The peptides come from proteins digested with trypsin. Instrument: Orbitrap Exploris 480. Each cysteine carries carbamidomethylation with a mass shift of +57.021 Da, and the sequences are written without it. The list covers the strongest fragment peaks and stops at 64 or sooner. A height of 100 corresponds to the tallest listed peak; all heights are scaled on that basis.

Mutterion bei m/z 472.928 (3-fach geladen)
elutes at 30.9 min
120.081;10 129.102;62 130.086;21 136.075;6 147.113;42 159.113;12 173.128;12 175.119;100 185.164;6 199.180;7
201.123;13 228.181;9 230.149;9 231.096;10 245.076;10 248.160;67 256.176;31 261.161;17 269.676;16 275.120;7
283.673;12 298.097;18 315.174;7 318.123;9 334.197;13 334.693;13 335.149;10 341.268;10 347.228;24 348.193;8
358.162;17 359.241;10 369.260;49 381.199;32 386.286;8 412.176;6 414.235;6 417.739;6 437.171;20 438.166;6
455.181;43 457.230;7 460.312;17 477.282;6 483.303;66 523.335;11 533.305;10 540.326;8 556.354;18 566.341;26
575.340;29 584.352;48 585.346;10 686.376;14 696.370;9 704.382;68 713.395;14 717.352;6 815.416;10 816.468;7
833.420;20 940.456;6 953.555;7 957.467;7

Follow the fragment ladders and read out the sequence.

The neutral mass of the precursor (m/z 472.928, 3+) is 1415.762 Da.

The y ions, taken from the C-terminus, build up from water plus a proton (19.018):
y1 147.113: +128.095 = K
y2 248.160: +101.047 = T
y3 347.228: +99.068 = V
y4 460.312: +113.084 = L/I
y5 575.340: +115.028 = D
y6 704.382: +129.042 = E
y7 833.420: +129.038 = E
Remainder from the last y ion to MH+: 583.35 = an open gap

b ladder as read from the N-terminus, with a proton (1.007) as the base:
b2 256.176: +255.169 = tentatively R + V, order unknown
b3 369.260: +113.084 = L/I
b4 483.303: +114.043 = N
b5 584.352: +101.049 = T
b6 713.395: +129.043 = E
b8 957.467: +244.072 = tentatively D + E, or M(+15.99) + P, order unknown

Partial sequence: <255.169>LNTEEDLVTK. L is written for L/I.

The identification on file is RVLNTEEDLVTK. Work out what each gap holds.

- RV: calculated 255.170, observed 255.169
Peptide mass: 1415.762 Da (calculated).

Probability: 0.99
Fragment assignments:
- 704.382: y(6)
- 248.160: y(2)
- 483.303: b(4)
- 129.102: y(1)-18
- 369.260: b(3)
- 584.352: b(5)
- 147.113: y(1)
- 256.176: b(2)
- 575.340: y(5)
- 566.341: b(5)-18
- 347.228: y(3)
- 130.086: y(1)-17
- 833.420: y(7)
- 556.354: a(5)
- 460.312: y(4)
- 358.162: int. EDL
- 686.376: y(6)-18
- 713.395: b(6)
- 201.123: int. VT
- 283.673: b(5)-18^2
- 173.128: int. VT-28
- 815.416: y(7)-18
- 231.096: int. TE
- 120.081: b(2)-17^2
- 245.076: int. ED
- 341.268: a(3)
- 230.149: y(2)-18
- 228.181: a(2)
- 696.370: b(6)-17
- 348.193: b(6)-18^2
- 957.467: b(8)
- 457.230: int. EDLV